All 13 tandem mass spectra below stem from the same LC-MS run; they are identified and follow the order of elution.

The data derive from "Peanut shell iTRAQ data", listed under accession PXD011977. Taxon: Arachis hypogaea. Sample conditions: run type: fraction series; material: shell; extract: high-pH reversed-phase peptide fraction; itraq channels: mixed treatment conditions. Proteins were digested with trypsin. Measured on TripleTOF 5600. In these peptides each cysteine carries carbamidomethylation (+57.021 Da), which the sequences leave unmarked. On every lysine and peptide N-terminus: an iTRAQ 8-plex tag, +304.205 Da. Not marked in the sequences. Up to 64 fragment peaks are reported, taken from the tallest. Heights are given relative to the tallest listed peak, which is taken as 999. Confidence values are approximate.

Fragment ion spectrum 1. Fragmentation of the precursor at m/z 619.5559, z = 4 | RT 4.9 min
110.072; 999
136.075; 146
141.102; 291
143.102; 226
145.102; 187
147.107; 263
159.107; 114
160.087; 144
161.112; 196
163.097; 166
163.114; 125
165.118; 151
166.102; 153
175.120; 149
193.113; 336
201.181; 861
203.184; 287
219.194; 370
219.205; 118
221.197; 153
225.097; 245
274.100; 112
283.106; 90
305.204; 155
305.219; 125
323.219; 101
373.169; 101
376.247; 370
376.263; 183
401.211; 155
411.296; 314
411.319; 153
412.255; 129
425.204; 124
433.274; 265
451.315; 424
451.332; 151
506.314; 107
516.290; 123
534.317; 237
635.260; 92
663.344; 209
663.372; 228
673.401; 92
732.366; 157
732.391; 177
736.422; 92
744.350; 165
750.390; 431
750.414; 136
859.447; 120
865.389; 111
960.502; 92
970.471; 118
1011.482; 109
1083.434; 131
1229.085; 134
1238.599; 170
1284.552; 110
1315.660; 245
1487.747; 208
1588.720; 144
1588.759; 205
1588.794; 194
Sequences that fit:
  AGTESHTGDTEFDRTDK, secure
Bond coverage: 10 of 16
Fragment ions: Imm-H 110.07; int(TGD) 274.10; b1 376.25; y4++ 412.26; b2 433.27; y1 451.32; a3 506.31; b3 534.32; b4 663.37; b5-H2O 732.39; b5 750.39; b7-H2O 970.47; y8 1315.66; y10 1487.75; y11 1588.76

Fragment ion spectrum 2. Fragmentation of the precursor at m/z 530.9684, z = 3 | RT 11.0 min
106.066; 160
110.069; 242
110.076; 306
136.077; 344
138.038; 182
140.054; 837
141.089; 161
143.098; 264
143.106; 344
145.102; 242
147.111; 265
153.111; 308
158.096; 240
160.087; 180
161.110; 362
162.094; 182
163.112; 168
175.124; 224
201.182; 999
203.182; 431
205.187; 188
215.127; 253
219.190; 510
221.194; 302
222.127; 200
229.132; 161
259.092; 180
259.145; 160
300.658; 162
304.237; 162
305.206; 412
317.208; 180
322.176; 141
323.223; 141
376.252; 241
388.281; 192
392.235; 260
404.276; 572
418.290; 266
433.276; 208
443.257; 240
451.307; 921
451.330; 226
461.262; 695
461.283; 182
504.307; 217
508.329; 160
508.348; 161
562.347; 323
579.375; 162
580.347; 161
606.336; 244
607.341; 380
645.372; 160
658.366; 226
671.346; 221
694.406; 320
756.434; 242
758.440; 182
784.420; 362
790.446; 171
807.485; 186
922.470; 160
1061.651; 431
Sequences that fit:
  AFFNLENK, probable
Bond coverage: 4 of 7
Fragment ions: b1 376.25; y5++ 461.26; y3 694.41; a4 756.43; b4 784.42; y4-NH3 790.45; y4 807.49

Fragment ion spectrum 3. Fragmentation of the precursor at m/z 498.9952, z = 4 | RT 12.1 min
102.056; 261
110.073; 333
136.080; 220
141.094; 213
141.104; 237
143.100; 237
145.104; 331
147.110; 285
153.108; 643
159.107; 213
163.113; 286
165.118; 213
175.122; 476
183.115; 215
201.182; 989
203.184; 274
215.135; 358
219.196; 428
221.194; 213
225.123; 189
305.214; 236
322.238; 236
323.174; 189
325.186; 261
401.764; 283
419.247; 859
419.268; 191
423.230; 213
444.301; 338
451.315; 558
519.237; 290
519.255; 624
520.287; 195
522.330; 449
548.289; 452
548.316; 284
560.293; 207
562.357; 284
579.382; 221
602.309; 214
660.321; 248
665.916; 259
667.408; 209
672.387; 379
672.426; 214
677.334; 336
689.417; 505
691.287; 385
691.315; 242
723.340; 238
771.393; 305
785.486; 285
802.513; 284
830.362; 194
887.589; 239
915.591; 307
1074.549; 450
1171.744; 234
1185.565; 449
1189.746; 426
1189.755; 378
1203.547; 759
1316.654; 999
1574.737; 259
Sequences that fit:
  NEELENLRGDGTGER, secure
Bond coverage: 8 of 14
Fragment ions: Imm-E 102.06; y1 175.12; b1 419.25; y5 519.26; b2 548.29; b3-NH3 660.32; b3 677.33; y7 691.29; y13++ 723.34; y8-NH3 830.36; y10 1074.55; y11-H2O 1185.57; y11 1203.55; y12 1316.65; y14 1574.74

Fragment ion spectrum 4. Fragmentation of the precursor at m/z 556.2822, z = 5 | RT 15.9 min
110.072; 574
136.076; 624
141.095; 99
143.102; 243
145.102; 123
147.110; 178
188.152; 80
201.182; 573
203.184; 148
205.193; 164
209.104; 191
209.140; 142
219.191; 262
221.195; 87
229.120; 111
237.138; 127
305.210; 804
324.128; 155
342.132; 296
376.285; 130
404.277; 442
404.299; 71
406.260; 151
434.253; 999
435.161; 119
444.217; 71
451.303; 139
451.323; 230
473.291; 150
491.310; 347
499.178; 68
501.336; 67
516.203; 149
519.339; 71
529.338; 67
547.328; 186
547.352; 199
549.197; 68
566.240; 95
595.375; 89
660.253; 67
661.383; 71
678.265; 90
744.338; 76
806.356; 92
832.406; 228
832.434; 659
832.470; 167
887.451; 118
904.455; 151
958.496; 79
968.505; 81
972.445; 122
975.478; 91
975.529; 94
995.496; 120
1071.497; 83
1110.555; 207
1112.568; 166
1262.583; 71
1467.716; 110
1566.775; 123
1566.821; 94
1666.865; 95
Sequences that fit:
  ELNQDAHVVELDERDDGSK, secure
Bond coverage: 9 of 18
Fragment ions: Imm-H 110.07; tag ion 305.21; int(DAH) 324.13; a1 406.26; b1 434.25; y1 451.32; int(DERD) 516.20; a2 519.34; b2-H2O 529.34; y3 595.38; b3 661.38; b5-NH3 887.45; b5 904.46; b6-NH3 958.50; b14-NH3++ 968.51; y7 1110.56; b7 1112.57; y10 1467.72; y11 1566.78

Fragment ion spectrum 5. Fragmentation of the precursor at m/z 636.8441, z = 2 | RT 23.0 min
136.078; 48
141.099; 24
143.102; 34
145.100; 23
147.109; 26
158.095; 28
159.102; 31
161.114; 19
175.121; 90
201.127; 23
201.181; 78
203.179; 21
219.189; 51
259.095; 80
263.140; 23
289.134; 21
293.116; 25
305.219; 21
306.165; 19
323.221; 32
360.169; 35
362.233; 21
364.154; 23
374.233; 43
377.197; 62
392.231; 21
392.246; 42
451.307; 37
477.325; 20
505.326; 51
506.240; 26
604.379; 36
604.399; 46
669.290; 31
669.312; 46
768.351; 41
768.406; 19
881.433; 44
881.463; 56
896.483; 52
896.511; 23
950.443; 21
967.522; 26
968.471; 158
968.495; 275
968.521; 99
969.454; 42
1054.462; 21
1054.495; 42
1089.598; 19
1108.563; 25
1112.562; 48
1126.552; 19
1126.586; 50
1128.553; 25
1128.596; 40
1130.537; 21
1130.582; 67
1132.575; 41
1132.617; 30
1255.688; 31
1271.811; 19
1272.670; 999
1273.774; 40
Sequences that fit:
  SIVYEAMR, secure
Bond coverage: 7 of 7
Fragment ions: Imm-Y 136.08; y1-NH3 158.10; y1 175.12; y2-NH3 289.13; y2 306.17; y3-NH3 360.17; y3 377.20; b1 392.25; a2 477.33; b2 505.33; y4 506.24; b3 604.40; y5 669.31; y7 881.46; b5 896.51; b6 967.52

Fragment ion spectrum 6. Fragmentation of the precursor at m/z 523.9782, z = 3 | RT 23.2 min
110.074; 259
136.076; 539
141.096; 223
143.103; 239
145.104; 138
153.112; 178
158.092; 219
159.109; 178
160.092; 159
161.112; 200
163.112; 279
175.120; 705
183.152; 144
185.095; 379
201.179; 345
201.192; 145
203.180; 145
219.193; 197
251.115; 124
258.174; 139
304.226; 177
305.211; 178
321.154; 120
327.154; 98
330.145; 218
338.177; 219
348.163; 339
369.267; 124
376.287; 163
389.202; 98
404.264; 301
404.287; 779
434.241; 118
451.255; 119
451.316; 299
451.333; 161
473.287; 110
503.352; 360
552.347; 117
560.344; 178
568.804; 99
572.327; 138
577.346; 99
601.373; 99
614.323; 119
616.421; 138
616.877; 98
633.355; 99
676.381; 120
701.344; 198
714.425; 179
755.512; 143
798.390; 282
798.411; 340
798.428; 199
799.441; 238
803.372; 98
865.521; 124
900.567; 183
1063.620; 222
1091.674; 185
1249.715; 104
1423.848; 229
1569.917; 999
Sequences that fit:
  VVLRPSYLYR, secure
Bond coverage: 7 of 9
Fragment ions: Imm-Y 136.08; y1-NH3 158.09; y1 175.12; tag ion 305.21; y2-NH3 321.15; y2 338.18; a1 376.29; b1 404.29; y3-NH3 434.24; b2 503.35; b7++ 560.34; y4 614.32; b8++ 616.88; b4-NH3 755.51; y6 798.41

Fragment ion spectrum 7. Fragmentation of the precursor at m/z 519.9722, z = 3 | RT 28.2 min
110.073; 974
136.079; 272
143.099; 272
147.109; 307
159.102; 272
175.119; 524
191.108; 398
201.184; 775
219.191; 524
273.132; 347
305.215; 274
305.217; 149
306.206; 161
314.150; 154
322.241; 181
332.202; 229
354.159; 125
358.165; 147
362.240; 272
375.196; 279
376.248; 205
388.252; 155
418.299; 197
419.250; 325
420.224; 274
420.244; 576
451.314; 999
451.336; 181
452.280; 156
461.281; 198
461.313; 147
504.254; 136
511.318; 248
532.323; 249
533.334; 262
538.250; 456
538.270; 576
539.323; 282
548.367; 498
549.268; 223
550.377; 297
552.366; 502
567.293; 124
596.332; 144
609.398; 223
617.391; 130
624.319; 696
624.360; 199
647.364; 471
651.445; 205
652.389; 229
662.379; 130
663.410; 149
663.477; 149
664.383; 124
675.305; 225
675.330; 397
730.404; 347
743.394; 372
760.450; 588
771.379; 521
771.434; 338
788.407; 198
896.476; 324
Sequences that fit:
  FSLGVSDPK, probable
Bond coverage: 6 of 8
Fragment ions: tag ion 305.22; y3++ 332.20; y1 451.31; b1 452.28; a2 511.32; b2 539.32; y2 548.37; b3 652.39; y3 663.41

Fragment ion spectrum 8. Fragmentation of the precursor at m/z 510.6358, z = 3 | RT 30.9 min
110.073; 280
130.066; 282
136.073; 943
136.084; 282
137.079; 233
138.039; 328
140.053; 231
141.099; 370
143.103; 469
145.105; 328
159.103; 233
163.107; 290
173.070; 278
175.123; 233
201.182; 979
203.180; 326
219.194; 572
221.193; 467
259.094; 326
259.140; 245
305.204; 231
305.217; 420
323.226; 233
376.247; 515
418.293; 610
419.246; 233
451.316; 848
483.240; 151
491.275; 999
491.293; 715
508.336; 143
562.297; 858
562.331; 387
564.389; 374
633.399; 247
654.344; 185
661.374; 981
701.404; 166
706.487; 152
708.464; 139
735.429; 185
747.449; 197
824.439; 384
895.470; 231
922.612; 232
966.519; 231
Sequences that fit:
  ADAVYAALK, secure
Bond coverage: 7 of 8
Fragment ions: Imm-Y 136.07; b1 376.25; y1 451.32; b2 491.28; y2 564.39; b4 661.37; y4 706.49; b5 824.44; b6 895.47; b7 966.52

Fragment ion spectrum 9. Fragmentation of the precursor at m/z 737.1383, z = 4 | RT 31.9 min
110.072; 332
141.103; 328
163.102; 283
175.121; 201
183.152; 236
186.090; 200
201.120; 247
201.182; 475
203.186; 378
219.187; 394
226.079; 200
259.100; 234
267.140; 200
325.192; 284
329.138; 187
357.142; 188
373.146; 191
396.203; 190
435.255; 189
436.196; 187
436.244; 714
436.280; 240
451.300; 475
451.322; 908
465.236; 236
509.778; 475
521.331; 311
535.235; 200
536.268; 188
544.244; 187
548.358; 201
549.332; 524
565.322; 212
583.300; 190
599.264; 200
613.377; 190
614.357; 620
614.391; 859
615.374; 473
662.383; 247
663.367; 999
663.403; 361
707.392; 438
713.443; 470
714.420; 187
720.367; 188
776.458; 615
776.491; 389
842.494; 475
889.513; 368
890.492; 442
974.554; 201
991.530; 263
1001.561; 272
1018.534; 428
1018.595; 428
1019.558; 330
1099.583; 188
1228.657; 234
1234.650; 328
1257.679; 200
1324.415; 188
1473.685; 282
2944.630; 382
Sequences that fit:
  MLNLNQPINASSTTANEEVYK, probable
Bond coverage: 10 of 20
Fragment ions: b1 436.24; y1 451.32; a2 521.33; b2 549.33; y2 614.39; b3 663.37; y3 713.44; b4 776.46; y4 842.49; b5 890.49; y8 1257.68

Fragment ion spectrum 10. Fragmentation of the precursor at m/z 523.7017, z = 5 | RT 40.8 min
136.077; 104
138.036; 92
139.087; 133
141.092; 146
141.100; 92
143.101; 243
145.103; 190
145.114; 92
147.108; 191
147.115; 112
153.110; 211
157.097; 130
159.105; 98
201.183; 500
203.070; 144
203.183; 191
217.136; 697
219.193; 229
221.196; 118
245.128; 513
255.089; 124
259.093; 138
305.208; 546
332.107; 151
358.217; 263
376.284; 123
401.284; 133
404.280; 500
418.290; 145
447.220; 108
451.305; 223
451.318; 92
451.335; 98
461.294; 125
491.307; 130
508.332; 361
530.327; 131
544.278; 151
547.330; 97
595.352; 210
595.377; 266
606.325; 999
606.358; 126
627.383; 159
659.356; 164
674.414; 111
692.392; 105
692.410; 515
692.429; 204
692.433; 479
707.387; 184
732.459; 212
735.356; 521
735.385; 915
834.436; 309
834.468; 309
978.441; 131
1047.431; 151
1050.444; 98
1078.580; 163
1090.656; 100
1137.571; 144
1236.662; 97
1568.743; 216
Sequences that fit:
  VSDEVPFLADLKPSGK, secure
Bond coverage: 9 of 15
Fragment ions: int(SDE) 332.11; a1 376.28; b1 404.28; int(FLAD) 447.22; y1 451.32; b2 491.31; y2 508.33; int(PFLAD) 544.28; y3 595.38; y12+++ 627.38; y4-H2O 674.41; y4 692.43; a4 707.39; int(ADLK) 732.46; b4 735.39; b5 834.44; b7 1078.58

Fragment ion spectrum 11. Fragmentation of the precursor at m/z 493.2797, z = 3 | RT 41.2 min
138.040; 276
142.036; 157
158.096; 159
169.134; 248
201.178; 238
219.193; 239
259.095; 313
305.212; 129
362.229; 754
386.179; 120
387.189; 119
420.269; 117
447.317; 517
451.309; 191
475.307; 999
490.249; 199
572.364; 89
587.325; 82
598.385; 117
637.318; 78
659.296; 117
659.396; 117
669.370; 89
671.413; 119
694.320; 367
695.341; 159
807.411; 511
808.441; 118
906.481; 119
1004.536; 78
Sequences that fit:
  GIPVLGFSPMR, secure
Bond coverage: 7 of 10
Fragment ions: tag ion 305.21; b1 362.23; y3-NH3 386.18; a2 447.32; b2 475.31; y4 490.25; b3 572.36; y5 637.32; y6 694.32; y7 807.41; y8 906.48

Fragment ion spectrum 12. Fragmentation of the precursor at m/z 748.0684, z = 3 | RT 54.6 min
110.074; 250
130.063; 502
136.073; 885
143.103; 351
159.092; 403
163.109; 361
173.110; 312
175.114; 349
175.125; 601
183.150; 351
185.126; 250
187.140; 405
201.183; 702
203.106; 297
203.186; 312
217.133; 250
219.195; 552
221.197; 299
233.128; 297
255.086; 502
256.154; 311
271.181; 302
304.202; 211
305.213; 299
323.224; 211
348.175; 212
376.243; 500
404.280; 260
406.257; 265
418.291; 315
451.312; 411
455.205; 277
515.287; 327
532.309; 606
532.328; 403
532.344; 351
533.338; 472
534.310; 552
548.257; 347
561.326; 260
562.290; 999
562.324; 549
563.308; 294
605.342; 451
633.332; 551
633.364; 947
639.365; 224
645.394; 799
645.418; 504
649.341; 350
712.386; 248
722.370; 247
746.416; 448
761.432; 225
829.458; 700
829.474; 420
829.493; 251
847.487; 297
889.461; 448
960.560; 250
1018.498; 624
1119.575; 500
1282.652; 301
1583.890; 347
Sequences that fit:
  AGEAITLYTEEDIPFLR, secure
Bond coverage: 9 of 16
Fragment ions: Imm-Y 136.07; y2-NH3 271.18; tag ion 305.21; b1 376.24; y4 532.33; a3 534.31; b3 562.32; b4 633.36; y5 645.42; b6-H2O 829.47; b6 847.49; y7 889.46; b7 960.56; y9 1119.58; y10 1282.65

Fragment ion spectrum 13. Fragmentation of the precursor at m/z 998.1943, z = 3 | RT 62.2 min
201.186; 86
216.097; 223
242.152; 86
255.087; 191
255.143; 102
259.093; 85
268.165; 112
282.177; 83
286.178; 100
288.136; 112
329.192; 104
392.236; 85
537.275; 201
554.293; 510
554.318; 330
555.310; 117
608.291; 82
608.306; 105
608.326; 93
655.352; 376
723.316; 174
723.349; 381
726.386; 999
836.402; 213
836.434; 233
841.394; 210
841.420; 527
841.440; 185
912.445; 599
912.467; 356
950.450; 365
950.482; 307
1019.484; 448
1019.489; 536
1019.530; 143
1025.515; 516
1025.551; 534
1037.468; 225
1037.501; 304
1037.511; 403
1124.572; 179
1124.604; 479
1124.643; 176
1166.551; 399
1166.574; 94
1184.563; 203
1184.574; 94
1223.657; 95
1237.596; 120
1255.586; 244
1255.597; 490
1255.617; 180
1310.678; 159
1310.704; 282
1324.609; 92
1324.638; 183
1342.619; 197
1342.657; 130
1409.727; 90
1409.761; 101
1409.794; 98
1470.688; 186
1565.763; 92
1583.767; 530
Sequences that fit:
  STDDLNSFASQLVSVVLADATPAGGPR, secure
Bond coverage: 19 of 26
Fragment ions: int(SQ) 216.10; int(QL) 242.15; y2-NH3 255.14; int(VSV-H2O) 268.17; int(VSV) 286.18; y3 329.19; y6-NH3 537.28; y12-NH3++ 554.29; b3 608.33; y7 655.35; b4 723.35; y8 726.39; b5 836.43; y9 841.42; y10 912.45; b6 950.48; b7-H2O 1019.49; y11 1025.55; b7 1037.50; y12 1124.60; b8-H2O 1166.57; b8 1184.57; y13 1223.66; b9-H2O 1237.60; b9 1255.62; y14 1310.70; b10-H2O 1324.64; b10 1342.66; y15 1409.76; b11 1470.69; b12-H2O 1565.76; b12 1583.77